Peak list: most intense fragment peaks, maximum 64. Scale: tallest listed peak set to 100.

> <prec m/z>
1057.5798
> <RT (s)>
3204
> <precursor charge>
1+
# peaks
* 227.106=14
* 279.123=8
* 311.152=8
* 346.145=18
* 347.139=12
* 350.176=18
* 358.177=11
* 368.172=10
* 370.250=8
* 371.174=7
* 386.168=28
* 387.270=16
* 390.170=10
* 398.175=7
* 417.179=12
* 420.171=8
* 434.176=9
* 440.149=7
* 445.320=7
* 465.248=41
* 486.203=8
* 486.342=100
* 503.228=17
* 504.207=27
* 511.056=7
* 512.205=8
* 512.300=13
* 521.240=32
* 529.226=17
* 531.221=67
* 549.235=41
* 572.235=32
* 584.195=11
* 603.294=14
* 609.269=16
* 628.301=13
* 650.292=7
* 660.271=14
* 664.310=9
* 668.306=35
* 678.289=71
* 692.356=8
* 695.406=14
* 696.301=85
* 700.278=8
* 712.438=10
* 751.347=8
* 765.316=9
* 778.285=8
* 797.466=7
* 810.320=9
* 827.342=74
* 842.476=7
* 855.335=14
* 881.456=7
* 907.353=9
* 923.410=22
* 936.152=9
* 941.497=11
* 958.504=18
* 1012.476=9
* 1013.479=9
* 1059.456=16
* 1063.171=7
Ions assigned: y3 = 387.270, y4 = 486.342, y6 = 712.438, b3 = 346.145, b5 = 572.235, y6-NH3 = 695.406
Interpretation: (pyro)-QAYPEVRIV
Estimated probability: 0.90
Modifications: cyclisation to pyroglutamate on the N-terminus | From protein: ATP-dependent RNA helicase A (DHX9, Q08211) | Location: 532-540 | Precursor neutral mass: 1056.573 Da | Stretches of unproven order: Q1-Y3, P4-E5, R7-V9

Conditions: Origin (species): Homo sapiens. The study asks how interferon-alpha changes the HLA class I peptide repertoire presented by pancreatic beta cells, relevant to type 1 diabetes. This dataset holds the validation arm: HLA-I-bound peptides eluted from untreated primary human islet preparations from two non-diabetic donors, each injected twice. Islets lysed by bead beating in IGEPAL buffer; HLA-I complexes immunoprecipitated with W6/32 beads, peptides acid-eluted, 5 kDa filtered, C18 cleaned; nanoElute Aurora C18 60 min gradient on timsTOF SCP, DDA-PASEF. Sample conditions: material: pancreatic islets; clinical group: non-diabetic donor; treatment: none (untreated); extract: HLA class I-bound peptides (W6/32 immunoprecipitation). Digestion enzyme: none used. Instrument | timsTOF SCP.